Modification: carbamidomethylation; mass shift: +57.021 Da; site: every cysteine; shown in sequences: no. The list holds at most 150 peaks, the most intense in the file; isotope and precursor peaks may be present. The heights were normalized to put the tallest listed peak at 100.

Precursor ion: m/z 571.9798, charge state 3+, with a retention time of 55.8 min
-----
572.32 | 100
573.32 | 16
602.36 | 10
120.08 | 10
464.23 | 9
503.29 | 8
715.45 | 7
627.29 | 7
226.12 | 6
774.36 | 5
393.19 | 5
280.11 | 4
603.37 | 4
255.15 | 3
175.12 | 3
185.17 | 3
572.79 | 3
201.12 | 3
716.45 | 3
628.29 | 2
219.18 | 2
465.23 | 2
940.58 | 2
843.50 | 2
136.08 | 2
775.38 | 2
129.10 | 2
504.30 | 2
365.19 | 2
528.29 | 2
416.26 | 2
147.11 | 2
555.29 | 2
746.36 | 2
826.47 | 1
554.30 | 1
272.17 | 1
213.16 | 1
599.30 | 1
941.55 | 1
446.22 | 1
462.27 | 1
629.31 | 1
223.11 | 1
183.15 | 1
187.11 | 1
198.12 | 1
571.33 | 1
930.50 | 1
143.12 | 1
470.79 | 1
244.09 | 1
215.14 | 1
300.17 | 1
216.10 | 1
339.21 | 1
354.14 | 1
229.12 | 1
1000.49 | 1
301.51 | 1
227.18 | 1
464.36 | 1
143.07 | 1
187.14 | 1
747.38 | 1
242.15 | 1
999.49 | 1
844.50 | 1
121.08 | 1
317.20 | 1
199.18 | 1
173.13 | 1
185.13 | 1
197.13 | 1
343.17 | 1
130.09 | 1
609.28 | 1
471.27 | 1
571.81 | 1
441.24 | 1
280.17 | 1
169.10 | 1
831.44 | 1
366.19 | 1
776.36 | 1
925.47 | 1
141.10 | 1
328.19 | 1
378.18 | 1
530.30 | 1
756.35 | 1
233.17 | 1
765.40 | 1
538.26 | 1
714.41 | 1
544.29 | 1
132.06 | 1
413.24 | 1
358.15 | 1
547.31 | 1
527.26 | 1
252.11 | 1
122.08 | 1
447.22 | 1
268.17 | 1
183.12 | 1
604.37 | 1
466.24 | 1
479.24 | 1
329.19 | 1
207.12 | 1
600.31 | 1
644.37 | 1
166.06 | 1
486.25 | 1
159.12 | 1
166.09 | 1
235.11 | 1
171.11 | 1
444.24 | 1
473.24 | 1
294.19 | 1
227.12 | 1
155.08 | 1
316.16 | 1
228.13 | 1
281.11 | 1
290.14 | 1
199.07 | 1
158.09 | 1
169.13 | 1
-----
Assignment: (fo)-HNIAYFPQIVSVAAR [0.85]
Modifications: formylation on the N-terminus; Chemical formula: C79H120N22O21; Calculated mass: 1712.8998 Da; Precursor error: +10.3 ppm; Matched intensity: 41%; Backbone bonds with an ion: 13 of 14; From protein: Isochorismatase domain-containing protein 2 (ISOC2, Q96AB3); Location: 29-43; Order not fixed by the main ion series: none
Peak identities:
- y1, 175.12
- y3, 317.20
- y4, 416.26
- y5, 503.29
- y6, 602.36
- y7, 715.45
- y8, 843.50
- y9, 940.58
- y9++, 470.79
- b1, 166.06
- b2, 280.11
- b3, 393.19
- b4, 464.23
- b5, 627.29
- b6, 774.36
- b8, 999.49
- y1-NH3, 158.09
- y8-NH3, 826.47
- y9-NH3++, 462.27
- b4-H2O, 446.22
- b5-H2O, 609.28
- b6-H2O, 756.35
- a2, 252.11
- a3, 365.19
- a5, 599.30
- a6, 746.36
- int. VA-CO, 143.12
- int. VS-H2O, 169.10
- int. VA, 171.11
- int. IV-CO, 185.17
- int. VS, 187.11
- int. PQ-CO, 198.12
- int. AY-CO, 207.12
- int. IV, 213.16
- int. PQ, 226.12
- int. NI, 228.13
- int. AY, 235.11
- int. QI, 242.15
- int. PQI, 339.21
- imm F, 120.08
- imm Y, 136.08
- imm F iso1, 121.08
- int. PQ iso1, 227.12
- b2 iso1, 281.11
- b4-H2O iso1, 447.22
- b4 iso1, 465.23
- y5 iso1, 504.30
- a5 iso1, 600.31
- y6 iso1, 603.37
- b5 iso1, 628.29
- y7 iso1, 716.45
- y8 iso1, 844.50
- b8 iso1, 1000.49

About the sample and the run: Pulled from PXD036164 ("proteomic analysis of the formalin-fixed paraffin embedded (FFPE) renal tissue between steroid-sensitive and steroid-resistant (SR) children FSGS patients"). The biological source of the sample is Homo sapiens. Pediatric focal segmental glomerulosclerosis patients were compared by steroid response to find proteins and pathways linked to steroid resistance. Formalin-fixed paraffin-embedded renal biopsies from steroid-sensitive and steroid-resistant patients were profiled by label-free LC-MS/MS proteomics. Digested with trypsin. For these measurements the instrument was Q Exactive HF and fragmentation was done by HCD.